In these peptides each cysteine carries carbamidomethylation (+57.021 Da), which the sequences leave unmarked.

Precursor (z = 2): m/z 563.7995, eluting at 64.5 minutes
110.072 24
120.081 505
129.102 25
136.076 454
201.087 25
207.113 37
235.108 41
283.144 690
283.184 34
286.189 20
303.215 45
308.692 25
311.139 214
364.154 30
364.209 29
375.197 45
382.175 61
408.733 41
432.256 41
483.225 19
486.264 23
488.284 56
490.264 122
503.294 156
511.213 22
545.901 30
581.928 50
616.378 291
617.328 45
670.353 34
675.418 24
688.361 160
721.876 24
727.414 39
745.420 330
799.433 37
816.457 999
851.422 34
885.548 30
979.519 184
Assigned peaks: 303.215 is y2 +RK, 432.256 is y3 +E, 503.294 is y4 +A, 616.378 is y5 +L, 308.692 is y5^2, 745.420 is y6 +E, 816.457 is y7 +A, 408.733 is y7^2, 979.519 is y8 +Y, 490.264 is y8^2, 311.139 is b2 +FY, 382.175 is b3 +A, 129.102 is y1-H2O, 286.189 is y2-NH3, 486.264 is y4-NH3, 727.414 is y6-H2O, 364.209 is y6-H2O^2, 799.433 is y7-NH3, 283.144 is a2, 201.087 is AE internal, 207.113 is YA-CO internal, 235.108 is YA internal, 120.081 is imm. F, 136.076 is imm. Y
Proposed peptide: FYAELAERK
Confidence in the match: confident
Other candidates: n/a
Modifications: none
Molecular formula: C52H79N13O15
Theoretical neutral mass: 1125.5819 Da
Precursor error: +2.3 ppm
Matched intensity: 87%
Bonds covered: 7 of 8
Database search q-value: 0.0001
Order taken from the database: R8-K9

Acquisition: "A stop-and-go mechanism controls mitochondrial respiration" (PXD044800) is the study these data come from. The sample analysed here came from Saccharomyces cerevisiae. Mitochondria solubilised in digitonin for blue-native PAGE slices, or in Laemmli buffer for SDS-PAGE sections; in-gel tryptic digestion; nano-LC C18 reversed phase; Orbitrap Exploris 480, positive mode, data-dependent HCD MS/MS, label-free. The sample: material: mitochondria. Digested with trypsin. Measurements were performed with Orbitrap Exploris 480 as the instrument.